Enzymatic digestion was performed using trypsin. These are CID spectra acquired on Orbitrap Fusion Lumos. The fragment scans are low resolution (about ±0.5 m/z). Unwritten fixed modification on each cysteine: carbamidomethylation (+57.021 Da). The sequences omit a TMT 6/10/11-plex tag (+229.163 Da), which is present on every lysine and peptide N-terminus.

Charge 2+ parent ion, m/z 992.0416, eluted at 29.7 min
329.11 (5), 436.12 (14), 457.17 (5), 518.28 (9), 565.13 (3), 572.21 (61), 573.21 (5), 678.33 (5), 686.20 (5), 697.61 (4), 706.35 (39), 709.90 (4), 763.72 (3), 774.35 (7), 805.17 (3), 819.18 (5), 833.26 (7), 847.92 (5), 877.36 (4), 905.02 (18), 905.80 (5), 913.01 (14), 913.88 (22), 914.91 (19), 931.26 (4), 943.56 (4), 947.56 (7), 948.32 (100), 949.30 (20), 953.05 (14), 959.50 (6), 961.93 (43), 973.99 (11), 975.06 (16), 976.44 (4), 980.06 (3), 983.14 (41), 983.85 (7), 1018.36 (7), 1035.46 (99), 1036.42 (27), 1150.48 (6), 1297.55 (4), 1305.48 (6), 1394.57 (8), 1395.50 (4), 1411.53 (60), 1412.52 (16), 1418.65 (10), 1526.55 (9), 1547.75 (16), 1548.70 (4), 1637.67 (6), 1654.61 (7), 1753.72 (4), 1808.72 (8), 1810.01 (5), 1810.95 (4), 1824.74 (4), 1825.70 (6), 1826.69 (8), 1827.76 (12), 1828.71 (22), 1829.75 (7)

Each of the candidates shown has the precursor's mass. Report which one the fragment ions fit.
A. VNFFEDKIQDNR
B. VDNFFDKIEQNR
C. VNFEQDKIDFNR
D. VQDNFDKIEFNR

Final answer: D, VQDNFDKIEFNR.

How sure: secure, 99%
Annotated peaks: 436.12 y3 | 565.13 y4 | 678.33 y5 | 1035.46 y6 | 518.28 y6++ | 1150.48 y7 | 1297.55 y8 | 1411.53 y9 | 706.35 y9++ | 1526.55 y10 | 763.72 y10++ | 1654.61 y11 | 329.11 b1 | 457.17 b2 | 572.21 b3 | 686.20 b4 | 833.26 b5 | 948.32 b6 | 1305.48 b7 | 1418.65 b8 | 1547.75 b9 | 774.35 b9++ | 847.92 b10++ | 1808.72 b11 | 905.02 b11++ | 1394.57 y9-NH3 | 1637.67 y11-NH3 | 931.26 b6-NH3 | 983.14 precursor-H2O++ | 573.21 b3 13C | 949.30 b6 13C | 1036.42 y6 13C | 1395.50 y9-NH3 13C | 1412.52 y9 13C | 1548.70 b9 13C